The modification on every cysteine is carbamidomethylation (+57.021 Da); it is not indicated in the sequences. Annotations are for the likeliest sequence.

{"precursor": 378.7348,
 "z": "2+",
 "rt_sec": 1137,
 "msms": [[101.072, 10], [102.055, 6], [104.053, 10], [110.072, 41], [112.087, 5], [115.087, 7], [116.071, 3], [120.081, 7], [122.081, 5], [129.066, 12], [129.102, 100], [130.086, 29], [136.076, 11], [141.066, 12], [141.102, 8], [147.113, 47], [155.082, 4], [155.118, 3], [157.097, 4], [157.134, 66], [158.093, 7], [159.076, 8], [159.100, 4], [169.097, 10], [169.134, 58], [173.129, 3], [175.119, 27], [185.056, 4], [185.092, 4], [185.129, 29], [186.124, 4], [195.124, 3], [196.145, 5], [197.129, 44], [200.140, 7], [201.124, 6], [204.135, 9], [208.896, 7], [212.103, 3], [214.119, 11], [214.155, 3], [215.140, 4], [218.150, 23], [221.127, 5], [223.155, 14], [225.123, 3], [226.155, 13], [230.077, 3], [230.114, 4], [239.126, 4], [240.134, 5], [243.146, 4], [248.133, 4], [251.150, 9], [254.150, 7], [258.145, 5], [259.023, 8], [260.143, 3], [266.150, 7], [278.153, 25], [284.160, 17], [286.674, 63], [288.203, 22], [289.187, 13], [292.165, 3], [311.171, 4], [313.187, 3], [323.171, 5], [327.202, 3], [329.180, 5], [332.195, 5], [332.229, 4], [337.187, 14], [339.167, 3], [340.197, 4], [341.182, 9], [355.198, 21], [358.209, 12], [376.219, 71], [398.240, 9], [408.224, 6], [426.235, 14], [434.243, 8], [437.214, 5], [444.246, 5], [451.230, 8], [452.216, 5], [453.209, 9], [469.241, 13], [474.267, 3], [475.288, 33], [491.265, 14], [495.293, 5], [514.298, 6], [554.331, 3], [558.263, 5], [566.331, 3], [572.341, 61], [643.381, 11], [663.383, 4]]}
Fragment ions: 147.11 [y1], 218.15 [y2], 289.19 [y3], 376.22 [y4], 475.29 [y5], 572.34 [y6], 286.67 [y6^2+], 643.38 [y7], 185.13 [b2], 129.10 [y1-H2O], 130.09 [y1-NH3], 200.14 [y2-H2O], 201.12 [y2-NH3], 358.21 [y4-H2O], 554.33 [y6-H2O], 313.19 [y7-H2O^2+], 157.13 [a2], 212.10 [int(SAA-H2O)], 230.11 [int(SAA)], 240.13 [int(VSA-H2O)], 258.15 [int(VSA)], 266.15 [int(PVS-H2O)], 284.16 [int(PVS)], 329.18 [int(VSAA)], 355.20 [int(APVS)], 426.24 [int(PVSAA)]
What it could be:
#1 IAPVSAAK - 0.99
Error: +1.2 ppm | Share of listed intensity explained: 50% | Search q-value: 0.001 | Measured neutral mass: 755.455 Da

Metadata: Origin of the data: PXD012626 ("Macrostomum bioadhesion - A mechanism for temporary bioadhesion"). The sample was taken from Macrostomum lignano. Recorded for this sample: strain: DV1. Protease for the digest: trypsin. These are HCD spectra acquired on Q Exactive.